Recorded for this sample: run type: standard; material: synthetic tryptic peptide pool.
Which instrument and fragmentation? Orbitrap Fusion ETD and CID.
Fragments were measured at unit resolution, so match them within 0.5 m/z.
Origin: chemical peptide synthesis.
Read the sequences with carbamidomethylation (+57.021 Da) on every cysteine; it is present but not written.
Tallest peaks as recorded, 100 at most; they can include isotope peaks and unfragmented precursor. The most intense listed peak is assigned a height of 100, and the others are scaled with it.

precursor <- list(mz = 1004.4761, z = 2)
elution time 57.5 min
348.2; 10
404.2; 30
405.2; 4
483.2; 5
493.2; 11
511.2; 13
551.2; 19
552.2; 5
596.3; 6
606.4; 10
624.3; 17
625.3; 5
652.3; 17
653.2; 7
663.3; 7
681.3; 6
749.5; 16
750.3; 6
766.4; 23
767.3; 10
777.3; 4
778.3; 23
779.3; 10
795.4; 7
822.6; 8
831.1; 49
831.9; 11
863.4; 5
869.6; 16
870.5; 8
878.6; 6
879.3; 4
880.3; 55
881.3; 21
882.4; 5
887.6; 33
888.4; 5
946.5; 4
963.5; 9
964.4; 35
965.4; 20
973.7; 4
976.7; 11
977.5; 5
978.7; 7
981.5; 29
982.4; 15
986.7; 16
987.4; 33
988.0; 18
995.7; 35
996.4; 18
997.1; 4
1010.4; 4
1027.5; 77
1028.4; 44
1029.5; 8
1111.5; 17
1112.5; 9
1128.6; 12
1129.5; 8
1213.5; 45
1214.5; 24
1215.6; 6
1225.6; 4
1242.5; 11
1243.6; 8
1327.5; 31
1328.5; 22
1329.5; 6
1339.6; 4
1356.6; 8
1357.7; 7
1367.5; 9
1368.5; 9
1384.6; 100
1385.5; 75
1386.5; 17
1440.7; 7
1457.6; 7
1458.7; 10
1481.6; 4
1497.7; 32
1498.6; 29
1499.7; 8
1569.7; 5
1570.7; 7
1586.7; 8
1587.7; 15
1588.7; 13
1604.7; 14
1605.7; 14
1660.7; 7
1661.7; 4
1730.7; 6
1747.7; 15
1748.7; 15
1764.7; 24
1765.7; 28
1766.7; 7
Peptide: SFLYLGNWFNNTFCPK (very strong)
Modified residues: only the fixed ones
Elemental formula: C96H130N22O24S
Theoretical neutral mass: 2006.9349 Da
Bond coverage: 13 of 15
Measured neutral mass: 2006.938 Da
Order taken from the database: S1-F2, P15-K16
Peak annotations: b3 (348.2), y3 (404.2), y3 13C (405.2), a4 (483.2), b4-H2O (493.2), b4 (511.2), y4 (551.2), y4 13C (552.2), a5 (596.3), b5-H2O (606.4), b5 (624.3), b5 13C (625.3), y5 (652.3), b6-H2O (663.3), b6 (681.3), y12++ (749.5), y6 (766.4), b7-H2O (777.3), b7-NH3 (778.3), b7-NH3 13C (779.3), b7 (795.4), y13++ (831.1), y7-NH3 (863.4), y7 (880.3), y7 13C (881.3), y14++ (887.6), b8-H2O (963.5), b8-NH3 (964.4), b8-NH3 13C (965.4), b8 (981.5), b8 13C (982.4), p-H2O++ (995.7), y8-NH3 (1010.4), y8 (1027.5), y8 13C (1028.4), b9-NH3 (1111.5), b9-NH3 13C (1112.5), b9 (1128.6), b9 13C (1129.5), y9 (1213.5), y9 13C (1214.5), b10-NH3 (1225.6), b10 (1242.5), b10 13C (1243.6), y10 (1327.5), y10 13C (1328.5), b11-NH3 (1339.6), b11 (1356.6), b11 13C (1357.7), y11-NH3 (1367.5), y11-NH3 13C (1368.5), y11 (1384.6), y11 13C (1385.5), b12-NH3 (1440.7), b12 (1457.6), y12 (1497.7), y12 13C (1498.6), b13-H2O (1586.7), b13-NH3 (1587.7), b13-NH3 13C (1588.7), b13 (1604.7), b13 13C (1605.7), y13 (1660.7), y13 13C (1661.7), b14-NH3 (1747.7), b14-NH3 13C (1748.7), b14 (1764.7), b14 13C (1765.7)